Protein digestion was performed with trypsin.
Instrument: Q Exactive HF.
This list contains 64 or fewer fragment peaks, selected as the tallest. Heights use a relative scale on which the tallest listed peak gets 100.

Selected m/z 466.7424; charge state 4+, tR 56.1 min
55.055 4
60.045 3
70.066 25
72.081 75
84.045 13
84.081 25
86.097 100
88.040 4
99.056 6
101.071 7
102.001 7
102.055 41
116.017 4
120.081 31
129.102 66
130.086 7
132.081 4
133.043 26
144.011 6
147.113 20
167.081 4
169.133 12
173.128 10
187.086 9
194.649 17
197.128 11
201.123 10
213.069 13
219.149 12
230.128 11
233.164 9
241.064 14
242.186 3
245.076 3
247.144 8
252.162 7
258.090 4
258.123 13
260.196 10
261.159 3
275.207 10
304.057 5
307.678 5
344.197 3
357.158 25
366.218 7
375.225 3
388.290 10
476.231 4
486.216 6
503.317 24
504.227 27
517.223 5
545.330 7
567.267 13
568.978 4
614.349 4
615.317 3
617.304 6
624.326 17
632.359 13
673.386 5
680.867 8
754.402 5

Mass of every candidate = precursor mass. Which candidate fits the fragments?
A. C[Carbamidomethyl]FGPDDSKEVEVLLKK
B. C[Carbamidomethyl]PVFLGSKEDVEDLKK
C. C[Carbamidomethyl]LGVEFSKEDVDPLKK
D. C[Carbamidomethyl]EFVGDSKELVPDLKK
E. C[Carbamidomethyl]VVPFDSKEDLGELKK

Option B, C[Carbamidomethyl]PVFLGSKEDVEDLKK.

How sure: confident
Fragment matches: {"S immonium": 60.045, "P immonium": 70.066, "V immonium": 72.081, "E-H2O immonium": 84.045, "K-NH3 immonium": 84.081, "L/I immonium": 86.097, "D immonium": 88.040, "E immonium": 102.055, "F immonium": 120.081, "y1-H2O": 129.102, "y1-NH3": 130.086, "a1": 133.043, "y1": 147.113, "int PV-CO": 169.133, "y3^2": 194.649, "int PV": 197.128, "int VF-CO": 219.149, "int FL-CO": 233.164, "int LK": 242.186, "int ED": 245.076, "int VF": 247.144, "y4^2": 252.162, "b2": 258.090, "int FL": 261.159, "y2": 275.207, "y5-H2O^2": 307.678, "int PVF": 344.197, "b3": 357.158, "y6^2": 366.218, "y3": 388.290, "a4": 476.231, "b4-H2O": 486.216, "y4": 503.317, "b4": 504.227, "b10^2": 567.267, "y5-H2O": 614.349, "y11-H2O^2": 615.317, "b5": 617.304, "y11^2": 624.326, "y5": 632.359, "y12^2": 680.867, "y13^2": 754.402}